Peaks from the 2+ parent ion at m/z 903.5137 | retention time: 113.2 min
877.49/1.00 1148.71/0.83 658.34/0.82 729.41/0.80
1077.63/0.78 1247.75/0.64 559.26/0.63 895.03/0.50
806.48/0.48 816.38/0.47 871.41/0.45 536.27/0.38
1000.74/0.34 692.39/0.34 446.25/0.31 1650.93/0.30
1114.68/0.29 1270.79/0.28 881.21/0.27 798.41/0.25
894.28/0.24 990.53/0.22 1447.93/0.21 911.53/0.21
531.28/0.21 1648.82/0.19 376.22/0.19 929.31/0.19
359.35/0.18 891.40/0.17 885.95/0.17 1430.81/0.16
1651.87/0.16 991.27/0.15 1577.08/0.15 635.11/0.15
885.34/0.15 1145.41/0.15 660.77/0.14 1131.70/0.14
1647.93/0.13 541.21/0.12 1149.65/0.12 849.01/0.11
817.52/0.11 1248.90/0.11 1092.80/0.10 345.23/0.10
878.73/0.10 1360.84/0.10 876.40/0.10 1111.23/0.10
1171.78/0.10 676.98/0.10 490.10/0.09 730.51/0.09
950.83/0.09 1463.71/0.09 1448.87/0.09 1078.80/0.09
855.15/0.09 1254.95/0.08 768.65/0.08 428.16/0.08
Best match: [+229.1629]-ESIVASIANGVC[+57.0215]K[+229.1629]
ID confidence: 0.99
Theoretical neutral mass: 1805.0123 Da
Error: +0.3 ppm
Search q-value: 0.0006
Species: Paratrimastix pyriformis
Specificity: one end was not made by the enzyme
Order taken from the database: none
Fragment matches: 877.49 [y6], 1148.71 [y9], 658.34 [b4], 729.41 [b5], 1077.63 [y8], 1247.75 [y10], 559.26 [b3], 806.48 [y5], 816.38 [b6], 536.27 [y2], 1000.74 [b8], 692.39 [y4], 446.25 [b2], 1114.68 [b9], 1270.79 [b11], 798.41 [b6-H2O], 990.53 [y7], 1447.93 [y12], 911.53 [b7-H2O], 531.28 [a3], 376.22 [y1], 359.35 [b1 or y1-NH3], 1430.81 [b12], 1149.65 [y9 M+1], 817.52 [b6 M+1], 1248.90 [y10 M+1], 1360.84 [y11], 1171.78 [b10], 730.51 [b5 M+1], 1448.87 [y12 M+1], 1078.80 [y8 M+1], 428.16 [b2-H2O]

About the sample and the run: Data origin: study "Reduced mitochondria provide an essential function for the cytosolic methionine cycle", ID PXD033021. Taxonomy: Paratrimastix pyriformis. Experimental condition: material: cells; tmt channels: differential centrifugation subcellular fractions (LOPIT). Proteins were proteolysed with trypsin. These are CID spectra acquired on Orbitrap Fusion. Fragments were measured at unit resolution, so match them within 0.5 m/z.